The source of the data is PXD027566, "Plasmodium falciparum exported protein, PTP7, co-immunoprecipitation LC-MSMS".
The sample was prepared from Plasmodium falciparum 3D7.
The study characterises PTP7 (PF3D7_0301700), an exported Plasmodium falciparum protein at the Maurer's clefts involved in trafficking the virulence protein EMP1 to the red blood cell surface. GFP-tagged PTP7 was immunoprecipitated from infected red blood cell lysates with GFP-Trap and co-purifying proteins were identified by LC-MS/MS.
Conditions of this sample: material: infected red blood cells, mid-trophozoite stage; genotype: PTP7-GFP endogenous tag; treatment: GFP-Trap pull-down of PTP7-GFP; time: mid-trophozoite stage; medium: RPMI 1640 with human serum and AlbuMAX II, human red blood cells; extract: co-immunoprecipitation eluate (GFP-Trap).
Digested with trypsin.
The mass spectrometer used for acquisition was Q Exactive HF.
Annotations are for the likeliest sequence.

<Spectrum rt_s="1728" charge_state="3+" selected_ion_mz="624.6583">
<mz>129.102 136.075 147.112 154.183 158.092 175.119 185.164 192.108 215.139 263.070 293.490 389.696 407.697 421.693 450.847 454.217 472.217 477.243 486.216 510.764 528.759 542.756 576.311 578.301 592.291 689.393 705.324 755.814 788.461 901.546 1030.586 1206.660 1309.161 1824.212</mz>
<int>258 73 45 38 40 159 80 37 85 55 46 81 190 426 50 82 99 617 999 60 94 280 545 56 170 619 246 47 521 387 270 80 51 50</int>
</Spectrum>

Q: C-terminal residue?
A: That is arginine (R).

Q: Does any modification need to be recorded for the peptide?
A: Yes; oxidation on M1.

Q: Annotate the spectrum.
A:
y1+ +R: 175.119
y5+: 477.243
y6+ +V: 576.311
y7+ +L: 689.393
y8+ +V: 788.461
y9+ +I: 901.546
y10+ +E: 1030.586
b2+ +M(+15.99)D: 263.070
b6+: 705.324
b7++ +H: 421.693
b8++ +E: 486.216
b9++ +I: 542.756
b10++ +V: 592.291
y1-NH3+: 158.092

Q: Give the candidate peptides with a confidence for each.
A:
- M(+15.99)DKSQVHEIVLVGGSTR, 99%